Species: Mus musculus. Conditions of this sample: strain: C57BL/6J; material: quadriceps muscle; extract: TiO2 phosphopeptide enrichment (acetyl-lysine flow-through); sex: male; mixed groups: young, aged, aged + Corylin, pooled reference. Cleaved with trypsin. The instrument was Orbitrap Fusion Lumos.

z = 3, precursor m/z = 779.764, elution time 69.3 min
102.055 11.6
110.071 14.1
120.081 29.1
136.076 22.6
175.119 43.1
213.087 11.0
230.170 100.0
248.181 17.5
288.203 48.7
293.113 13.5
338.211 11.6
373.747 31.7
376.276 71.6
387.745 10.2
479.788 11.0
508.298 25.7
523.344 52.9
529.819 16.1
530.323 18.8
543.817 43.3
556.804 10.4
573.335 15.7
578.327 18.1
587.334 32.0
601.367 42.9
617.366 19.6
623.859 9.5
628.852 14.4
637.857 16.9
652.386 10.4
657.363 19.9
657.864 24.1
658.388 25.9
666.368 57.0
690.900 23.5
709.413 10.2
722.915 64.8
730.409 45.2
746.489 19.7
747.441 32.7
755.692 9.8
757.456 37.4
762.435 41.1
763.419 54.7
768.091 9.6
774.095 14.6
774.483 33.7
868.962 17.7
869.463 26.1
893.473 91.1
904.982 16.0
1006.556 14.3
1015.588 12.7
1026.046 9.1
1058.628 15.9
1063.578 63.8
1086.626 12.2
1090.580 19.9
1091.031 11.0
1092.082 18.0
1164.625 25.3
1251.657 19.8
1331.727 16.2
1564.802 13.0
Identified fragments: y1 +R 175.119, y2 +L 288.203, y5 +ALE 601.367, y6 +E 730.409, y7 +Y 893.473, y8 +I 1006.556, y9 +G 1063.578, y10 +T 1164.625, y11 +S 1251.657, b4++ 338.211, b5 +V 774.483, b5++ 387.745, b7++ +PS 479.788, b8 +G 1015.588, b8++ 508.298, b9 +A 1086.626, b9++ 543.817, b10++ +S 587.334, b11++ +T 637.857, b12 +G 1331.727, b12++ 666.368, b13++ +I 722.915, b15++ +YE 868.962, b4-NH3 658.388, b5-NH3 757.456, b10-H2O++ 578.327, b11-H2O++ 628.852, b12-H2O++ 657.363, a5 746.489, a9 1058.628, p-NH3+++ 774.095, internal YE 293.113, imm E 102.055, imm F 120.081, imm Y 136.076, whole tag 230.170, b12-H2O++ isotope 657.864, b15++ isotope 869.463
Proposed sequence: [TMT6plex]-FRAAVPSGASTGIYEALELR, probability 0.99
Formula: C102[13C]4H170N27[15N]O31 | Matched intensity: 67%